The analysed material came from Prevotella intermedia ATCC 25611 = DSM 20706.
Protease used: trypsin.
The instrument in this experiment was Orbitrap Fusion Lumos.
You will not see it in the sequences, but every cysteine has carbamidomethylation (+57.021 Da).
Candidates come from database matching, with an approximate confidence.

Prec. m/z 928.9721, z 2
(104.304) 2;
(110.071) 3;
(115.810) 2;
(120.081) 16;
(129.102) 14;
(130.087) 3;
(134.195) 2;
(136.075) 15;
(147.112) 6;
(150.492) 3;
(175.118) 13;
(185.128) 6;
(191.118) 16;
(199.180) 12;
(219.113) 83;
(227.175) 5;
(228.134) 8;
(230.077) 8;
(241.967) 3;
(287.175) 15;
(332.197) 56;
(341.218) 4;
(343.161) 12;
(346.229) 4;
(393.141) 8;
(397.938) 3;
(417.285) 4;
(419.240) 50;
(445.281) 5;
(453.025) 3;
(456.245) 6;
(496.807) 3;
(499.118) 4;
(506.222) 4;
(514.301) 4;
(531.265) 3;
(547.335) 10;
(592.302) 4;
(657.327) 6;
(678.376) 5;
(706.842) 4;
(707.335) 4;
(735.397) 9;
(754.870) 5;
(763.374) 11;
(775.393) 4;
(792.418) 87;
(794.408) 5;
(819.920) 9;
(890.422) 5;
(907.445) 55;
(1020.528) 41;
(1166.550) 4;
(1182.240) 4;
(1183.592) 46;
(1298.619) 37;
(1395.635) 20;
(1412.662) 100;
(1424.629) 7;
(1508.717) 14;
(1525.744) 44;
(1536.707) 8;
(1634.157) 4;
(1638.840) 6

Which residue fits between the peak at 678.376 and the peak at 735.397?
Observed 57.021, residue mass 57.021, matched to glycine (G).

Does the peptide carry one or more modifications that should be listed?
Negative.

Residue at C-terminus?
Arginine (R)

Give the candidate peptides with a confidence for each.
FAIINDYLDGGMKPFR - 99%

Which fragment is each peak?
120.081: F immonium, 136.075: Y immonium, 175.118: y1+, 185.128: int AI, 191.118: a2+, 199.180: int II-CO, 219.113: b2+, 227.175: int II, 228.134: int IN, 230.077: int ND, 332.197: b3+, 341.218: int IIN, 343.161: int IND, 393.141: int NDY, 417.285: a4+, 419.240: y3+, 445.281: b4+, 456.245: int IIND, 506.222: int INDY, 547.335: y4+, 592.302: y10++, 657.327: b6-NH3+, 678.376: y5+, 706.842: y12++, 735.397: y6+, 754.870: y13-NH3++, 763.374: y13++, 775.393: y7-NH3+, 792.418: y7+, 819.920: y14++, 890.422: y8-NH3+, 907.445: y8+, 1020.528: y9+, 1183.592: y10+, 1298.619: y11+, 1395.635: y12-NH3+, 1412.662: y12+, 1508.717: y13-NH3+, 1525.744: y13+, 1638.840: y14+

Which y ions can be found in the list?
y1, y3, y4, y5, y6, y7, y8, y9, y10, y11, y12, y13 and y14.

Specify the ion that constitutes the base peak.
The peak at m/z 1412.662 is assigned to y12+, which represents the last 12 residues (NDYLDGGMKPFR), charge 1+.